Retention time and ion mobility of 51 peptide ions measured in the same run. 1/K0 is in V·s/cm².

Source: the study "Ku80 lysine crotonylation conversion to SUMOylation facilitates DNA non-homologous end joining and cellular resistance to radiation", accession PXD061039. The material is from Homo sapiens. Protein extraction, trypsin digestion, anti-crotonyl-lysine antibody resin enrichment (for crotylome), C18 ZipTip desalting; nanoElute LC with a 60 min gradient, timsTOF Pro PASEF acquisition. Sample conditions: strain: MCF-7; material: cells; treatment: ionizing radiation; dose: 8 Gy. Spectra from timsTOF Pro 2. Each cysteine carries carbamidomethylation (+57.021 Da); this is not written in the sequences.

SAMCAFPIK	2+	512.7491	28.8	0.830
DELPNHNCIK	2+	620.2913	7.3	0.930
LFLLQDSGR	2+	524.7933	39.6	0.866
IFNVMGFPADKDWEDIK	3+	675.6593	66.7	0.895
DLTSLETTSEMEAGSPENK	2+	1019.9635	40.2	1.152
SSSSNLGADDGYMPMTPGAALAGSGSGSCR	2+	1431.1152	48.9	1.348
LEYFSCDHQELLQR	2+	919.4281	33.9	1.115
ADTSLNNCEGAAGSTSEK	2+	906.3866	7.0	1.087
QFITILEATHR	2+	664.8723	38.4	1.004
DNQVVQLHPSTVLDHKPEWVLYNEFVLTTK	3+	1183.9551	72.1	1.157
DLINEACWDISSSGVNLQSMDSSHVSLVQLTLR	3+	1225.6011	81.5	1.181
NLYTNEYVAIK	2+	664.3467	34.0	1.013
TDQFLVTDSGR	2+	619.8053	22.4	0.958
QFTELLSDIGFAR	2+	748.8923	73.4	1.058
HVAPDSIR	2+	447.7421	2.7	0.847
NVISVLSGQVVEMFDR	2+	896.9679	83.9	1.104
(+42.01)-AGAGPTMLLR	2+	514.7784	50.4	0.885
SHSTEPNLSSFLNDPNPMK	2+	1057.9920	48.5	1.189
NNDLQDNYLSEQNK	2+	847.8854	19.9	1.063
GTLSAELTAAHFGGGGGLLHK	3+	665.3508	41.5	0.991
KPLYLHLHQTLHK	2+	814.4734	7.2	1.099
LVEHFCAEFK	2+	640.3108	24.0	0.982
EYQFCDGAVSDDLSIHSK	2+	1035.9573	37.5	1.223
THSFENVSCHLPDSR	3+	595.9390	13.6	0.866
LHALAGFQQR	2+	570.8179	12.9	0.900
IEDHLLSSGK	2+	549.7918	9.5	0.907
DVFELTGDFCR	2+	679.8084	57.6	0.949
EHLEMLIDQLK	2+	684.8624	46.6	0.997
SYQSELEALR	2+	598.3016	32.0	0.917
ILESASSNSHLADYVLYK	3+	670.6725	42.0	0.870
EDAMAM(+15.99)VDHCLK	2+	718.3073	19.5	1.038
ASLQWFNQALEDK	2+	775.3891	55.1	1.043
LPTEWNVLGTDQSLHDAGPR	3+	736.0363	49.6	1.012
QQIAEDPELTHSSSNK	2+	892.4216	9.0	1.105
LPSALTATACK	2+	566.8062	19.1	0.894
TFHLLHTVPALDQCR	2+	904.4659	35.0	1.145
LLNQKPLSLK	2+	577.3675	17.8	0.964
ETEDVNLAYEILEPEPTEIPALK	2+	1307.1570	79.7	1.339
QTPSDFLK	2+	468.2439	21.3	0.854
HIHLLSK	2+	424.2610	1.8	0.818
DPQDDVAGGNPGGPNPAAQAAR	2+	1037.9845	18.7	1.185
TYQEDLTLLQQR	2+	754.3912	40.2	1.035
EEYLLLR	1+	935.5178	35.7	1.196
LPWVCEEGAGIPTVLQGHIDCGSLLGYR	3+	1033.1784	77.9	1.079
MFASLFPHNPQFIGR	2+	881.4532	56.1	1.155
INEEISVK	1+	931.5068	11.8	1.160
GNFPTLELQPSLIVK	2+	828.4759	70.5	1.113
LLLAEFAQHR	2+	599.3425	34.0	0.963
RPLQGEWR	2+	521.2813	7.0	0.874
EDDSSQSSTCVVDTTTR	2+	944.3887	11.4	1.099
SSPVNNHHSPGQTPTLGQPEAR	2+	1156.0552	7.8	1.196